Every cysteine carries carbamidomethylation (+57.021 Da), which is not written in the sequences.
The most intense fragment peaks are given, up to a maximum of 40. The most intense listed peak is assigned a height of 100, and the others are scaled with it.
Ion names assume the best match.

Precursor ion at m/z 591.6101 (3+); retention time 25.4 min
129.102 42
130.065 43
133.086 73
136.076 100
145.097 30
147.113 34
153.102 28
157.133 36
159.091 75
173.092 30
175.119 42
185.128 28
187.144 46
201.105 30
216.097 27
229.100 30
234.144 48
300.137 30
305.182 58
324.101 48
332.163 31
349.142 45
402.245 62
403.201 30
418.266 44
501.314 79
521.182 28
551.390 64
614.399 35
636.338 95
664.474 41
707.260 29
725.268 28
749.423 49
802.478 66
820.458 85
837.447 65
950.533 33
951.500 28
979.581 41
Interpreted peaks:
147.113,y_1
234.144,y_2
305.182,y_3
418.266,y_4
636.338,y_6
749.423,y_7
820.458,y_8
951.500,y_9
324.101,b_2
725.268,b_5
129.102,y_1-18
521.182,b_4-18
707.260,b_5-18
157.133,internal AI-28
185.128,internal AI
201.105,internal PM-28
216.097,internal NT
229.100,internal PM
300.137,internal PMA
332.163,internal ISM
403.201,internal MAIS
136.076,imm(Y)
159.091,imm(W)
Match: YCNTWPMAISMLASK (0.99)
Modifications: only the fixed ones
Calculated monoisotopic mass: 1771.8096 Da
Precursor mass error: -0.6 ppm
Intensity explained: 56%
Cleavages seen: 10 of 14
Species: Mus musculus

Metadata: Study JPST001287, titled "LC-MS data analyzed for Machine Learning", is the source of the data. The sample comes from Mus musculus. Recorded for this sample: strain: C57BL/6; material: liver; health: healthy adult male; extract: tryptic and Lys-C peptides. The proteins were cleaved with trypsin. MS/MS acquired on Q Exactive.